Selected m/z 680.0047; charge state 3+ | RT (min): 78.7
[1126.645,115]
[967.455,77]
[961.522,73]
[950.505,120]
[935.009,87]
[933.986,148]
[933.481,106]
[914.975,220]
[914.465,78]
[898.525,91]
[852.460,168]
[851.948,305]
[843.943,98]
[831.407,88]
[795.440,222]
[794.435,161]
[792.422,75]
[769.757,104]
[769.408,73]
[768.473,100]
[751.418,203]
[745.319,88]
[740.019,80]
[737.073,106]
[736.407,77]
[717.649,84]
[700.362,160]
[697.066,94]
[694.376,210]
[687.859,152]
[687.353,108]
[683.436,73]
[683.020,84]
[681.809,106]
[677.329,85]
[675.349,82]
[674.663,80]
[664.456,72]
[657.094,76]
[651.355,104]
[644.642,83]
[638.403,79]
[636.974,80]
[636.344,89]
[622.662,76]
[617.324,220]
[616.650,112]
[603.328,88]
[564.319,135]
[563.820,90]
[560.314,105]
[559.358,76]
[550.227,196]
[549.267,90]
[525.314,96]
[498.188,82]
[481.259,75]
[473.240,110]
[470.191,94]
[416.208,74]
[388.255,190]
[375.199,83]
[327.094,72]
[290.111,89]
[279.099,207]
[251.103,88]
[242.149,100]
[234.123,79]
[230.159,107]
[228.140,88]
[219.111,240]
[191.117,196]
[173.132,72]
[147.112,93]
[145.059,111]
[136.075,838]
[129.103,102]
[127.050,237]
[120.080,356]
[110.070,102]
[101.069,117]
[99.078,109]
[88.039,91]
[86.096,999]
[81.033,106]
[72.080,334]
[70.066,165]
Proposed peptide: GDYDSINFINNFLHQIK - secure, 99%
Intensity explained: 36%; Bonds covered: 9 of 16; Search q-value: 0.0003; Precursor neutral mass: 2036.992 Da
Fragment ions:
  86.096 L/I immonium
  88.039 D immonium
  101.069 Q immonium
  110.070 H immonium
  120.080 F immonium
  129.103 y1-H2O
  136.075 Y immonium
  145.059 a2
  147.112 y1
  375.199 internal-INF
  388.255 y3
  525.314 y4
  563.820 y9(2+)
  638.403 y5
  694.376 y11(2+)
  794.435 y13(2+)
  851.948 y14(2+)
  933.481 y15(2+)
  933.986 y15(2+) 13C
  1126.645 y9

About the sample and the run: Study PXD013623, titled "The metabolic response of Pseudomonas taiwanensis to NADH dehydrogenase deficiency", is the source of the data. The biological source of the sample is Pseudomonas taiwanensis. The study tests whether the three respiratory-chain NADH dehydrogenases of the obligate aerobe Pseudomonas taiwanensis are essential, and how knocking out their genes affects physiology and metabolism. Proteomes of wild type and knockout strains were sampled at early, mid and late exponential growth. Cleavage enzyme: trypsin. MS/MS acquired on 6550 iFunnel Q-TOF LC/MS.